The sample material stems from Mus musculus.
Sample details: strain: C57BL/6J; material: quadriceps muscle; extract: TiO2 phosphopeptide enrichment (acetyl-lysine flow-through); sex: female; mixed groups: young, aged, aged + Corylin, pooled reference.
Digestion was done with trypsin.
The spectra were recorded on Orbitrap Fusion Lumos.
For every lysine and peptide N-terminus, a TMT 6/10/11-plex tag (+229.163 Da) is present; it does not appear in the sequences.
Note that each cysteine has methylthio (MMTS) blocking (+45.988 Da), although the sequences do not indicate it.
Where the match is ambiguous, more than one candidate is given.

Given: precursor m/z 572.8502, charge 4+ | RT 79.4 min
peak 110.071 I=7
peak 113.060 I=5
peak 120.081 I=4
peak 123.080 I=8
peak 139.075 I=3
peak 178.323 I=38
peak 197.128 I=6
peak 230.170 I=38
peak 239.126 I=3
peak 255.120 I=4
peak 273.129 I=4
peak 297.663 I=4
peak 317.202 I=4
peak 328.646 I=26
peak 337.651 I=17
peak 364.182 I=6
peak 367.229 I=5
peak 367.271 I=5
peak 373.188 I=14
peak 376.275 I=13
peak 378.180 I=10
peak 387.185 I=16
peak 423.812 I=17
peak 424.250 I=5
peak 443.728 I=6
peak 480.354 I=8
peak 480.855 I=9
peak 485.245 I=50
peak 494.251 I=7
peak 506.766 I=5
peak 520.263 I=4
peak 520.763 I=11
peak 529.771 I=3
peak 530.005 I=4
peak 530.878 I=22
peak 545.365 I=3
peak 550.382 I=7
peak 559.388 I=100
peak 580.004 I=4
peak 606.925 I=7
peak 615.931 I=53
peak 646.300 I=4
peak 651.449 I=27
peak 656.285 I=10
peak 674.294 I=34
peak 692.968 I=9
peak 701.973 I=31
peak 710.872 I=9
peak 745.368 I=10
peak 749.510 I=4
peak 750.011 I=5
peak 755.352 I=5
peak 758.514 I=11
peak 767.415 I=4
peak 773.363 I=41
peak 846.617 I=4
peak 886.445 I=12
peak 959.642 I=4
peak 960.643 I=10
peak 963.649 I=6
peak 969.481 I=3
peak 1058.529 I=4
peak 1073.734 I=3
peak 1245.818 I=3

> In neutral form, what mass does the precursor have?
2287.372 Da, the result of (m/z minus 1.00728) times 4.

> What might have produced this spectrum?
{"HGCTVLTALGTILKK": "almost certain"}

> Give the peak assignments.
110.071 [immonium H]; 230.170 [whole tag]; 328.646 [b4-18^2]; 337.651 [b4^2]; 367.229 [b1]; 367.271 [y2^2]; 376.275 [y1]; 378.180 [b5-18^2]; 387.185 [b5^2]; 423.812 [y3^2]; 424.250 [b2]; 443.728 [b6^2]; 480.354 [y4^2]; 480.855 [y4^2 13C]; 485.245 [b7-18^2]; 494.251 [b7^2]; 520.763 [b8-18^2]; 529.771 [b8^2]; 530.878 [y5^2]; 550.382 [y6-18^2]; 559.388 [y6^2]; 606.925 [y7-18^2]; 615.931 [y7^2]; 646.300 [a4]; 651.449 [y8^2]; 656.285 [b4-18]; 674.294 [b4]; 692.968 [y9-18^2]; 701.973 [y9^2]; 745.368 [a5]; 749.510 [y10-18^2]; 750.011 [y10-18^2 13C]; 755.352 [b5-18]; 758.514 [y10^2]; 773.363 [b5]; 846.617 [y3]; 886.445 [b6]; 969.481 [b7-18]; 1058.529 [b8]

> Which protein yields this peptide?
Myoglobin (Mb, P04247), residues 65 to 79.